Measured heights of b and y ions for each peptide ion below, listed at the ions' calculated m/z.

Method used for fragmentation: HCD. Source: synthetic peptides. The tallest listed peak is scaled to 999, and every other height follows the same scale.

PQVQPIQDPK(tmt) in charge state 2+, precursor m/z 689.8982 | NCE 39
226.119 519 b2,
325.187 200 b3,
376.276 80 y1,
453.246 60 b4,
463.779 20 y6^2,
473.328 999 y2,
588.355 60 y3,
716.414 50 y4,
829.498 10 y5,
926.551 100 y6

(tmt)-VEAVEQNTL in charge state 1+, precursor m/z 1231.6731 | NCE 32
329.239 330 b1,
458.281 649 b2,
475.251 10 y4,
529.318 999 b3,
628.387 839 b4,
757.429 779 b5,
885.488 410 b6,
999.531 290 b7,
1100.578 130 b8

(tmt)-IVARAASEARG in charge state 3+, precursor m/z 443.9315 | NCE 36
232.140 30 y2,
260.130 30 y5^2,
295.648 10 y6^2,
303.178 999 y3,
335.234 380 b4^2,
343.254 330 b1,
370.753 40 b5^2,
406.271 50 b6^2,
409.217 20 y8^2,
432.220 150 y4,
442.323 549 b2,
444.736 60 y9^2,
449.787 220 b7^2,
494.270 250 y10^2,
513.360 240 b3,
514.309 989 b8^2,
519.252 519 y5,
549.827 290 b9^2,
590.289 370 y6,
661.326 400 y7

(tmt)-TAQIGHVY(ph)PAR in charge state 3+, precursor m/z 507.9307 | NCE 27
175.119 200 y1,
343.157 120 y5^2,
343.209 180 y3,
402.255 80 b2,
411.687 709 y6^2,
419.243 999 b6^2,
440.197 400 y7^2,
468.777 220 b7^2,
496.739 120 y8^2,
530.314 490 b3,
586.238 539 y4,
590.292 300 b8^2,
596.287 20 y10^2,
638.818 20 b9^2,
643.398 200 b4,
674.337 250 b10^2,
685.307 609 y5,
700.419 539 b5,
822.366 110 y6,
837.478 50 b6,
879.387 150 y7

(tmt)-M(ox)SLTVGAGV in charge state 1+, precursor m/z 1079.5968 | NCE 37
175.108 160 y2,
246.145 50 y3,
303.166 110 y4,
377.206 719 b1,
402.235 100 y5,
464.238 899 b2,
503.282 40 y6,
577.322 689 b3,
678.369 999 b4,
777.438 220 b5,
834.459 270 b6,
905.496 100 b7,
962.518 40 b8

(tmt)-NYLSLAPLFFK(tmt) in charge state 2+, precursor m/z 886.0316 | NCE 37
344.213 460 b1,
376.276 400 y1,
507.276 549 b2,
523.344 360 y2,
620.361 440 b3,
670.413 320 y3,
707.393 619 b4,
783.497 60 y4,
820.477 470 b5,
880.549 999 y5,
891.514 679 b6,
951.586 350 y6,
988.567 20 b7,
1064.671 100 y7,
1101.651 80 b8,
1151.703 190 y8,
1248.719 40 b9,
1264.787 80 y9,
1395.787 20 b10,
1427.850 40 y10

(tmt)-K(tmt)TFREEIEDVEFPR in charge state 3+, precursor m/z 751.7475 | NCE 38
175.119 480 y1,
272.172 210 y2,
294.218 30 b1^2,
419.240 330 y3,
496.326 50 b4^2,
560.848 30 b5^2,
587.428 80 b1,
625.369 180 b6^2,
647.351 629 y5,
762.378 110 y6,
803.946 999 b9^2,
853.480 160 b10^2,
891.421 50 y7,
918.001 410 b11^2,
991.535 90 b12^2,
1004.505 60 y8,
1262.590 70 y10

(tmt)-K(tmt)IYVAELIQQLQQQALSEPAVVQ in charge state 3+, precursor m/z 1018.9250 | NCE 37
147.076 519 y1,
246.145 470 y2,
345.213 40 y3,
350.760 20 b2^2,
432.291 40 b3^2,
481.826 90 b4^2,
513.303 400 y5,
517.344 90 b5^2,
581.865 609 b6^2,
587.428 120 b1,
638.407 999 b7^2,
642.346 10 y6,
694.950 729 b8^2,
700.512 90 b2,
758.979 639 b9^2,
823.008 809 b10^2,
863.576 90 b3,
879.550 300 b11^2,
943.579 200 b12^2,
962.644 120 b4,
1007.609 110 b13^2,
1033.681 90 b5,
1071.638 100 b14^2,
1107.156 80 b15^2,
1162.724 160 b6,
1275.808 190 b7,
1388.892 190 b8,
1516.950 70 b9,
1645.009 30 b10,
1758.093 20 b11

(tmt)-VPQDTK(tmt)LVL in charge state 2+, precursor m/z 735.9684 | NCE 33
231.170 20 y2,
329.239 999 b1,
554.350 10 b3,
564.345 60 b6^2,
571.853 120 y8^2,
620.887 140 b7^2,
669.377 100 b4,
670.421 220 b8^2,
701.512 20 y4,
802.560 80 y5,
917.587 20 y6,
1142.698 340 y8

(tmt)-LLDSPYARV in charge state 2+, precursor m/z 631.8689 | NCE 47
118.086 20 y1,
274.187 80 y2,
343.254 500 b1,
345.224 50 y3,
456.338 240 b2,
508.288 20 y4,
571.365 999 b3,
573.329 10 b8^2,
605.341 110 y5,
658.397 729 b4,
692.373 529 y6,
755.450 40 b5,
807.400 40 y7,
918.513 60 b6,
920.484 40 y8

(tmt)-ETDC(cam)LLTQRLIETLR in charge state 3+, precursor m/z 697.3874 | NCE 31
175.119 759 y1,
288.203 50 y2,
359.213 120 b1,
389.251 430 y3,
450.785 30 y7^2,
460.260 40 b2,
518.293 100 y4,
565.338 30 y9^2,
575.287 609 b3,
631.377 160 y5,
673.850 180 b9^2,
730.392 140 b10^2,
735.318 250 b4,
744.461 190 y6,
758.437 999 y12^2,
786.935 210 b11^2,
815.951 70 y13^2,
848.402 360 b5,
851.456 759 b12^2,
866.475 230 y14^2,
901.980 500 b13^2,
958.522 500 b14^2,
961.486 160 b6,
1062.534 60 b7

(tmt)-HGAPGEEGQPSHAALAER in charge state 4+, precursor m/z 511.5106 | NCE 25
175.119 30 y1,
184.118 10 b1^2,
212.629 60 b2^2,
248.147 110 b3^2,
325.185 50 b5^2,
367.229 20 b1,
375.199 10 y3,
384.212 40 y7^2,
389.706 90 b6^2,
424.251 70 b2,
454.227 50 b7^2,
476.254 220 y9^2,
482.738 30 b8^2,
488.283 20 y4,
495.288 779 b3,
516.918 999 y15^3,
546.767 20 b9^2,
559.320 40 y5,
568.794 160 y11^2,
630.357 60 y6,
633.315 110 y12^2,
649.362 30 b5,
697.837 70 y13^2,
726.347 200 y14^2,
767.416 30 y7,
774.874 150 y15^2,
778.405 30 b6,
951.501 90 y9

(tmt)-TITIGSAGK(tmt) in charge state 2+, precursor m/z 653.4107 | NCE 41
331.218 999 b1,
376.276 250 y1,
433.297 380 y2,
444.302 569 b2,
504.334 240 y3,
545.350 809 b3,
591.366 260 y4,
648.388 949 y5,
658.434 230 b4,
715.455 220 b5,
761.472 350 y6,
802.487 170 b6,
862.520 509 y7,
873.524 120 b7,
930.546 50 b8,
975.604 230 y8